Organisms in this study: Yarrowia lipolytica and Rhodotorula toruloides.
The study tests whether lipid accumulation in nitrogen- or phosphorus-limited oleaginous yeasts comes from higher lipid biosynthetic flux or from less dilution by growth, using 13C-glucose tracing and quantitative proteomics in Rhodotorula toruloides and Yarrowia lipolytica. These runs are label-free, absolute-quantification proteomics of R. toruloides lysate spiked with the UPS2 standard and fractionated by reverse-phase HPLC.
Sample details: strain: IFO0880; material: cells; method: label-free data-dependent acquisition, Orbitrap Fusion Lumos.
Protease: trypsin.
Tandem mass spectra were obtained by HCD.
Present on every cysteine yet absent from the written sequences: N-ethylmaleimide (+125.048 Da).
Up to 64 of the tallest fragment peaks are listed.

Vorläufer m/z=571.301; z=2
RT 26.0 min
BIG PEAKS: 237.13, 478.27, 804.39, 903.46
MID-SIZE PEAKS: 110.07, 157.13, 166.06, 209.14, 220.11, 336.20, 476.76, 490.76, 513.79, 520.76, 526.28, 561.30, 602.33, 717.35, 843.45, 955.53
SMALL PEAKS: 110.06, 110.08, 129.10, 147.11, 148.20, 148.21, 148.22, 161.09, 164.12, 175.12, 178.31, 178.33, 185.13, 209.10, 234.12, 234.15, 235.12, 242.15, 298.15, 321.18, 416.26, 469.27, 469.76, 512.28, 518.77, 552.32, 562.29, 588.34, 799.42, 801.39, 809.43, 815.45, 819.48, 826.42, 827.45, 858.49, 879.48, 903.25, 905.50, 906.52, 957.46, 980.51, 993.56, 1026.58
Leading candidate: LAGVSSDSHLR (prob. 90%)
Modified residues: none; Molecular formula: C47H80N16O17; Backbone bonds with an ion: 5 of 10; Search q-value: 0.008; Protein match: WD40-repeat-containing domain protein (AAT19DRAFT_11707, A0A2S9ZWD0); Residues: 169-179; Neutral mass: 1140.587 Da
Matched peaks: 175.12 y1+ +R; 801.39 y7+; 957.46 y9+ +GV; 185.13 b2+ +LA; 242.15 b3+ +G; 717.35 b8+; 157.13 a2+; 562.29 parent-H2O++; 110.07 imm. H